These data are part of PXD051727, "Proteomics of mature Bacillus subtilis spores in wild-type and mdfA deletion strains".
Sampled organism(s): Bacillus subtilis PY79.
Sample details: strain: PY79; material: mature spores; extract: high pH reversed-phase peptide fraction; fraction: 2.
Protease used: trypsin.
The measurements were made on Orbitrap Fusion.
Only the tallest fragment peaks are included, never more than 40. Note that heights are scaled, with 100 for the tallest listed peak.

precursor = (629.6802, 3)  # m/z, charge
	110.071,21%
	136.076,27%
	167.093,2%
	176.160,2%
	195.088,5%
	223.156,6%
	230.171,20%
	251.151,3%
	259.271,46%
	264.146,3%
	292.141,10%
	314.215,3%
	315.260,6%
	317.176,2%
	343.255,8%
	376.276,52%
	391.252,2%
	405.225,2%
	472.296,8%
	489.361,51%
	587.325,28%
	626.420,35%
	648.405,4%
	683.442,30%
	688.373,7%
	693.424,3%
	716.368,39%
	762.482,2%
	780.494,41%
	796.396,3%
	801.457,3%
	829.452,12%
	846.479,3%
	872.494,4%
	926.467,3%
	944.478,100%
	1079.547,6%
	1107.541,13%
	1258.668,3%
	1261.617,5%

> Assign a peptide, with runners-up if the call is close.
{"[TMT6plex]-IEDELDYPGHIK[TMT6plex]": 0.99}

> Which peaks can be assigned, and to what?
110.071: imm. H, 136.076: imm. Y, 167.093: int(GH-CO), 195.088: int(GH), 223.156: int(HI-CO), 230.171: tag ion, 251.151: int(HI), 292.141: int(PGH), 315.260: a1, 343.255: b1, 376.276: y1, 405.225: int(PGHI), 472.296: b2, 489.361: y2, 587.325: b3, 626.420: y3, 683.442: y4, 688.373: a4, 716.368: b4, 780.494: y5, 801.457: a5, 829.452: b5, 926.467: b6-H2O, 944.478: b6, 1079.547: a7, 1107.541: b7, 1261.617: b9